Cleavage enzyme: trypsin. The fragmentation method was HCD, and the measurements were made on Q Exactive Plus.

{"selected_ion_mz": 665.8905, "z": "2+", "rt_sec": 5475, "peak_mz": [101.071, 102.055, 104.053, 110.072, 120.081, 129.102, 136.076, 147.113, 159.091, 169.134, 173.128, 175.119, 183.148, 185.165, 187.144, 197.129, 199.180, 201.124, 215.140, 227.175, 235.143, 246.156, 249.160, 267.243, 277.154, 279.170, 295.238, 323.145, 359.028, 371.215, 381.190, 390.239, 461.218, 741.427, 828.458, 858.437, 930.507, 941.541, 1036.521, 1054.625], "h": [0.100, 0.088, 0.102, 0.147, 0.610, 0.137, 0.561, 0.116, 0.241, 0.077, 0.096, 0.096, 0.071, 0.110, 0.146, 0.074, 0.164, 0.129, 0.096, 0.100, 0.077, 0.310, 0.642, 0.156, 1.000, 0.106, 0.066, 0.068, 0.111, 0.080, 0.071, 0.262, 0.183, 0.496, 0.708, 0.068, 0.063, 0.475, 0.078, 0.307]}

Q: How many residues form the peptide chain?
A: 12 residues long.

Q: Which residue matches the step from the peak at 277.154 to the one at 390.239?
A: The residue matching the gap of 113.085 is leucine or isoleucine (L/I), residue mass 113.084.

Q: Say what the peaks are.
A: 175.119: y(1) +R, 246.156: y(2) +A, 741.427: y(7), 371.215: y(7)^2+, 828.458: y(8) +S, 941.541: y(9) +I, 1054.625: y(10) +I, 277.154: b(2) +LY, 390.239: b(3) +I, 249.160: a(2), 173.128: int IS-CO, 199.180: int II-CO, 201.124: int IS, 227.175: int II, 136.076: immonium Y

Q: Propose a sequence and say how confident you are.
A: LYIISPLLGDAR, probability 0.99